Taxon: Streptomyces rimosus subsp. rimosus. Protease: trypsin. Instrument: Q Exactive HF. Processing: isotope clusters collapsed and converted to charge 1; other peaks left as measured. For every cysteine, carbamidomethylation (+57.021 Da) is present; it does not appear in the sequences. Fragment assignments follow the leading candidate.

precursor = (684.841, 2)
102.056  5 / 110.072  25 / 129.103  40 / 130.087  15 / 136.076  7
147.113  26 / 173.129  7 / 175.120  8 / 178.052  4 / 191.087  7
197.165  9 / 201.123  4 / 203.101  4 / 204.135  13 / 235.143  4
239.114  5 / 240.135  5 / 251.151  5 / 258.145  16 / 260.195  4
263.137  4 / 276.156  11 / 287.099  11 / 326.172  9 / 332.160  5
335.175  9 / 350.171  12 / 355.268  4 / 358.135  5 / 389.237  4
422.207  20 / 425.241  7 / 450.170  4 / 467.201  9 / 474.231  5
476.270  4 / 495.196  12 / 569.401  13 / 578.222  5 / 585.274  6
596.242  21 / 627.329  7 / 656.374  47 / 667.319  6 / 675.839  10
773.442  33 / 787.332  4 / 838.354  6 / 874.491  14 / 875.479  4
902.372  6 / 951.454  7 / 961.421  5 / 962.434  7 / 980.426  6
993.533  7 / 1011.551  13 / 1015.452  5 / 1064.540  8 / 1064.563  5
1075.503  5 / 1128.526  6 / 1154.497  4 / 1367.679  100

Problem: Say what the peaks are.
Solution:
- immonium E, 102.06
- immonium H, 110.07
- y1-H2O, 129.10
- y1-NH3, 130.09
- y1, 147.11
- y2-H2O, 258.15
- y2, 276.16
- b3, 287.10
- b4, 358.14
- y3, 389.24
- a5, 467.20
- y4, 476.27
- b5, 495.20
- b6, 596.24
- y12²⁺, 627.33
- prec-H2O²⁺, 675.84
- y7, 773.44
- y8, 874.49
- b10-H2O, 962.43
- y9-H2O, 993.53
- y9, 1011.55
- y10-H2O, 1064.56

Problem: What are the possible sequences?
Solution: DGNAHTPSLSLEK (confidence 99%)

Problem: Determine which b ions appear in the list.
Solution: b3, b4, b5 and b6.

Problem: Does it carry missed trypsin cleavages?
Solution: No missed sites.